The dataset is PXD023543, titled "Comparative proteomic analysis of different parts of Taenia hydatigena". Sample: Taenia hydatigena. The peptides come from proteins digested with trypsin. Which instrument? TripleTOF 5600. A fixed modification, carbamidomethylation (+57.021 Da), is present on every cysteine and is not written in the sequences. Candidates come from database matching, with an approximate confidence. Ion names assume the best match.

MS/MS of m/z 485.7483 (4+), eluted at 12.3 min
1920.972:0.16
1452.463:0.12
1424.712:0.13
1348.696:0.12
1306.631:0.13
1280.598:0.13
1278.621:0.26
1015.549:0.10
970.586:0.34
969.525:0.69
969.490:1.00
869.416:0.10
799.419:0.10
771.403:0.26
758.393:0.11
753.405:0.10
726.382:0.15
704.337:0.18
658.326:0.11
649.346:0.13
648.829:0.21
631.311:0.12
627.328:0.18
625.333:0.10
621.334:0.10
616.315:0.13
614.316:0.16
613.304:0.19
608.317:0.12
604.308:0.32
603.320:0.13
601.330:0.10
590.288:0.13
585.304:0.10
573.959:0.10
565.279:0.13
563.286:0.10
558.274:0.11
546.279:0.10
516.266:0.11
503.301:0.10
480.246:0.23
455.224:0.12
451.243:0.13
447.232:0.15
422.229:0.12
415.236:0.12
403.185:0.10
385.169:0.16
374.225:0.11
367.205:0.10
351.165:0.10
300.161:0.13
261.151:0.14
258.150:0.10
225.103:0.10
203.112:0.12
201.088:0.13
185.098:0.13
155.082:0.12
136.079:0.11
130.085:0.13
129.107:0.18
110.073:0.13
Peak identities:
mz,ion
261.15,y2+ +NK
625.33,y5+ +NHL
613.30,y10++
648.83,y11++ +A
1424.71,y12+ +Q
403.19,b4+
516.27,b5+ +L
658.33,b12++
130.09,y1-NH3+
608.32,y5-NH3+
604.31,y10-H2O++
1278.62,y11-H2O+
704.34,y12-NH3++
385.17,b4-H2O+
110.07,immonium H
Potential peptides:
* TTEALQAEEDKVNHLNK: 90%
Mods: none; Chemical formula: C81H134N24O31; Calculated mass: 1938.9647 Da; Cleavages seen: 6 of 16; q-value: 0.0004; Neutral mass: 1938.964 Da